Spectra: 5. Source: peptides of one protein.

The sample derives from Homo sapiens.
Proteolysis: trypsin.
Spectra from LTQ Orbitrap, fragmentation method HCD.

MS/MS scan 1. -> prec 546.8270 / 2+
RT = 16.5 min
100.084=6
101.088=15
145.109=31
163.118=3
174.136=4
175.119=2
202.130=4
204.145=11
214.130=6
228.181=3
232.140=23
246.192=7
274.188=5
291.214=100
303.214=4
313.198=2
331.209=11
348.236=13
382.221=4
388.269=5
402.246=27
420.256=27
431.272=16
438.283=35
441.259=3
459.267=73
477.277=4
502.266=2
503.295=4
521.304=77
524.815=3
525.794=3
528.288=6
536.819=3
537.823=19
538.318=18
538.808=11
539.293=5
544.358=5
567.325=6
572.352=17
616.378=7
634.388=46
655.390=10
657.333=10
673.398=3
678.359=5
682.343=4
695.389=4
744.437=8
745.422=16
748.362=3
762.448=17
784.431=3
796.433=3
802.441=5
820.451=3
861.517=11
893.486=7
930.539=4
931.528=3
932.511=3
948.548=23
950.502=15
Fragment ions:
y1 291.214
y3 521.304
b3 459.267
y4 634.388
intact tag 145.109
y2 420.256
y2-H2O 402.246
b1 232.140
parent-H2O++ 537.823
parent-NH3++ 538.318
y5 762.448
b4 572.352
a3 431.272
y5-NH3 745.422
b2 331.209
y6 861.517
a1 204.145
b5-H2O 655.390
y5-H2O 744.437
y4-H2O 616.378
b6 802.441
a4 544.358
y1-NH3 274.188
y3-H2O 503.295
a2 303.214
b3-H2O 441.259
b6-H2O 784.431
b5 673.398
b2-H2O 313.198
Ranking:
* (itraq4)-SVQLTEK(itraq4), 0.99

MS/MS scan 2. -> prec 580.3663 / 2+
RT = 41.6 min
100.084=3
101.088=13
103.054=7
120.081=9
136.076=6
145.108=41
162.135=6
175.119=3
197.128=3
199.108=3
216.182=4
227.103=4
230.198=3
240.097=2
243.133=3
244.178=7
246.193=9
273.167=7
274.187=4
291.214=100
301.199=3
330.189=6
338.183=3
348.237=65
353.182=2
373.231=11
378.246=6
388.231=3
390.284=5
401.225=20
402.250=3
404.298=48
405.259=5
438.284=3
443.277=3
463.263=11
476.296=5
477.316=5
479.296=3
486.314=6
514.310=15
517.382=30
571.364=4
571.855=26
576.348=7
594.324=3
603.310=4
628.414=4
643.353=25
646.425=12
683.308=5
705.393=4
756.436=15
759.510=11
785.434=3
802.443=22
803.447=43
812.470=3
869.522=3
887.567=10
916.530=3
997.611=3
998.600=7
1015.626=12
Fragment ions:
y1 291.214
y2 404.298
intact tag 145.108
y3 517.382
parent-NH3++ 571.855
b5 643.353
b3 401.225
b6 756.436
b4 514.310
y4 646.425
y5 759.510
a3 373.231
y7 887.567
b1 273.167
b2 330.189
a4 486.314
y4-H2O 628.414
y1-NH3 274.187
parent-H2O++ 571.364
b7 869.522
LE internal 243.133
Ranking:
* (itraq4)-QGALELIK(itraq4), 0.99

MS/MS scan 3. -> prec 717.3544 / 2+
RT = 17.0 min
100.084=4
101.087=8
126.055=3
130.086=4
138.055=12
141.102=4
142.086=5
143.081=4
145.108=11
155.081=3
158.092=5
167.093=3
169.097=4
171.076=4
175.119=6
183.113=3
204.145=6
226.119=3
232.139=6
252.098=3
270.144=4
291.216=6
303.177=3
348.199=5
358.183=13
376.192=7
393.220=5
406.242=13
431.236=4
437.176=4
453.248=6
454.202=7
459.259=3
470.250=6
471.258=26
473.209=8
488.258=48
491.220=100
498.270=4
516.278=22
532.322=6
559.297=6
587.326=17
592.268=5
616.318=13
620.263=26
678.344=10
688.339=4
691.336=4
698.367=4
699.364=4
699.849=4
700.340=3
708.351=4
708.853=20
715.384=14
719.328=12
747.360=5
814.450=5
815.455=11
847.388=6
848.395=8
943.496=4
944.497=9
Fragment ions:
b4 491.220
y4 488.258
b5 620.263
parent-NH3++ 708.853
y5 587.326
y6 715.384
b3-H2O 358.183
b6 719.328
intact tag 145.108
b4-H2O 473.209
b3 376.192
b7 847.388
b1 232.139
a1 204.145
y1 175.119
y7 814.450
a3 348.199
a5 592.268
y1-NH3 158.092
y8 943.496
parent-H2O++ 708.351
y3 431.236
a6 691.336
y2 303.177
Ranking:
* (itraq4)-SGSDEVQVGQQR, 0.99

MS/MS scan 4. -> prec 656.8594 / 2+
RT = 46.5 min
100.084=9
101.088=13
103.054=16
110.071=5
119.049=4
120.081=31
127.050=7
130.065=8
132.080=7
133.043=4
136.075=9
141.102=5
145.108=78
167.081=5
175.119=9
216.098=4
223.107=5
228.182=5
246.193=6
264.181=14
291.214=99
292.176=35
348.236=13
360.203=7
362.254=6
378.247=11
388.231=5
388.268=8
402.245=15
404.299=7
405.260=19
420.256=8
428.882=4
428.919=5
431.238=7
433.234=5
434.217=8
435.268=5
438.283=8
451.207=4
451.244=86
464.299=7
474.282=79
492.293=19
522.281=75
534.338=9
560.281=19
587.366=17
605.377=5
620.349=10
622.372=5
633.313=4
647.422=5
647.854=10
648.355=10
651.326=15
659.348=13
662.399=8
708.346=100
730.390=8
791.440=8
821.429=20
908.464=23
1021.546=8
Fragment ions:
y5 708.346
y1 291.214
y2 451.244
b3-H2O 474.282
intact tag 145.108
y3 522.281
b1 292.176
immonium F 120.081
y7 908.464
y6 821.429
b3 492.293
b2 405.260
b4-H2O 587.366
y4 651.326
a1 264.181
parent-H2O++ iso1 648.355
parent-H2O++ 647.854
y2-NH3 434.217
b6 791.440
y8 1021.546
b5 662.399
a3 464.299
b4 605.377
y2-H2O 433.234
y4-H2O 633.313
immonium C(cam) 133.043
Ranking:
* (itraq4)-FISLGEAC(cam)K(itraq4), 0.99

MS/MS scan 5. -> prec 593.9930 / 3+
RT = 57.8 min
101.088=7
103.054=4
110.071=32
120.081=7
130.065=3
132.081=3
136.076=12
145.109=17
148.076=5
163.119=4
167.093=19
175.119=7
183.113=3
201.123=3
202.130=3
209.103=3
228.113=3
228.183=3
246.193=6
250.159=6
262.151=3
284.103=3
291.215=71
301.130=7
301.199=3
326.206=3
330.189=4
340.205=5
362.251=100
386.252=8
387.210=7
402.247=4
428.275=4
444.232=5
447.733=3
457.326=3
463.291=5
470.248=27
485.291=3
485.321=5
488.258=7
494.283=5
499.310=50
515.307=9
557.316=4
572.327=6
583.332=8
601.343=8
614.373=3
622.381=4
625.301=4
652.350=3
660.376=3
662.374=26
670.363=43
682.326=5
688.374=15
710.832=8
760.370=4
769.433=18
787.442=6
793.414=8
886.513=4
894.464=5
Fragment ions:
y2 362.251
y1 291.215
y3 499.310
b6-H2O 670.363
immonium H 110.071
b4-H2O 470.248
y4 662.374
b7-H2O 769.433
intact tag 145.109
b6 688.374
immonium Y 136.076
y5 793.414
b5 601.343
b5-H2O 583.332
YH internal 301.130
b4 488.258
b3 387.210
y3++ 250.159
b7 787.442
y6 894.464
b2 330.189
b8 886.513
HA internal 209.103
y6++ 447.733
b1 202.130
LS internal 201.123
a6 660.376
LS-H2O internal 183.113
Ranking:
* (itraq4)-GQGTLSVVTMYHAK(itraq4), 0.99

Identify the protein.
Complement C3 (C3, P01024).